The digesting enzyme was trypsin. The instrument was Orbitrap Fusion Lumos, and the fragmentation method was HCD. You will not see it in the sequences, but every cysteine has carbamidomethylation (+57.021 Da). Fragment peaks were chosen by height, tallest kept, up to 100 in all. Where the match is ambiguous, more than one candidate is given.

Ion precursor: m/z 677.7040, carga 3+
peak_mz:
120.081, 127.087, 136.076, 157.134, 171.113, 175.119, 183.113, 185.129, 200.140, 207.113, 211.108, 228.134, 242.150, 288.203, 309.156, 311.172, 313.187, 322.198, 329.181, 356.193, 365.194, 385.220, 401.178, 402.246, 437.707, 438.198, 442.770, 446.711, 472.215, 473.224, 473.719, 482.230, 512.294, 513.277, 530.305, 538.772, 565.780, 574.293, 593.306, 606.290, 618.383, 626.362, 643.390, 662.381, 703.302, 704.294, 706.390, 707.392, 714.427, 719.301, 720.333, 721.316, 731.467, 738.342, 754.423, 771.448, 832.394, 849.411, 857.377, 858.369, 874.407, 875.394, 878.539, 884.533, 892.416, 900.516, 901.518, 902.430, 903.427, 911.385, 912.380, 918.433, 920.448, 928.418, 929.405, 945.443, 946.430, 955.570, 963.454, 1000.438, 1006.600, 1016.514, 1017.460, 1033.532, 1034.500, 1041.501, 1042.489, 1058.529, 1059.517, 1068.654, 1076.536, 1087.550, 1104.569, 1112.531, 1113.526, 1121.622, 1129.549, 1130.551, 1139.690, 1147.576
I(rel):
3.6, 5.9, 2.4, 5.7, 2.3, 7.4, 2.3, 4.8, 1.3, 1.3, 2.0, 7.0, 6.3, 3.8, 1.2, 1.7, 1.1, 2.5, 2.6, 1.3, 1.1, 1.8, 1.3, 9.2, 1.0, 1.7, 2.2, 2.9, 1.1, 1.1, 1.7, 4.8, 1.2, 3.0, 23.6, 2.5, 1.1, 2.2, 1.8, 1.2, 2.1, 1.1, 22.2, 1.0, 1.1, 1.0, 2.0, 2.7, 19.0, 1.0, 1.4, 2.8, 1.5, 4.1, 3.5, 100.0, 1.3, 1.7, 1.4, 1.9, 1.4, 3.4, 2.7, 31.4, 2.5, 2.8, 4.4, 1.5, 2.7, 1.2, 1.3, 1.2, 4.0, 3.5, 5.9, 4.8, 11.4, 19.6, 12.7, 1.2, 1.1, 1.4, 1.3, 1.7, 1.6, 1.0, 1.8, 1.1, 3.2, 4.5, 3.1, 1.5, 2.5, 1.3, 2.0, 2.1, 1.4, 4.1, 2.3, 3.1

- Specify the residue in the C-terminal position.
  R = arginine.

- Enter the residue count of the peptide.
  It contains 18 residues.

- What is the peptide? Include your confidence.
  LNTYNDK(carb)ALALGALQNIR (0.90)

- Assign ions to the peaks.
  imm Y 136.076 | internal AL-CO 157.134 | internal LG 171.113 | y1+ 175.119 | internal AL 185.129 | a2+ 200.140 | b2-NH3+ 211.108 | b2+ 228.134 | internal LQ 242.150 | y2+ 288.203 | b3-H2O+ 311.172 | internal ALQ 313.187 | y5++ 322.198 | b3+ 329.181 | internal LQN 356.193 | y3-NH3+ 385.220 | internal NDK(carb) 401.178 | y3+ 402.246 | b7-H2O++ 437.707 | b7-NH3++ 438.198 | y8++ 442.770 | b7++ 446.711 | internal NDK(carb)A 472.215 | b8-H2O++ 473.224 | b8-NH3++ 473.719 | b8++ 482.230 | y4-H2O+ 512.294 | y4-NH3+ 513.277 | y4+ 530.305 | b9++ 538.772 | b10-NH3++ 565.780 | b10++ 574.293 | b5+ 606.290 | y5-NH3+ 626.362 | y5+ 643.390 | b6-H2O+ 703.302 | b6-NH3+ 704.294 | y6+ 714.427 | b6+ 721.316 | y7-NH3+ 754.423 | y7+ 771.448 | b7-H2O+ 874.407 | b7-NH3+ 875.394 | y8+ 884.533 | b7+ 892.416 | b8-H2O+ 945.443 | b8-NH3+ 946.430 | y9+ 955.570 | b8+ 963.454 | b9-H2O+ 1058.529 | b9-NH3+ 1059.517 | y10+ 1068.654 | b9+ 1076.536 | b10-NH3+ 1130.551 | y11+ 1139.690 | b10+ 1147.576

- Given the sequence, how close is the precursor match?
  That is an error of -0.4 ppm, since the calculated m/z is 677.7042.

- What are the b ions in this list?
  b2, b3, b5, b6, b7, b8, b9 and b10.

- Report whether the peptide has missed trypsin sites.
  None.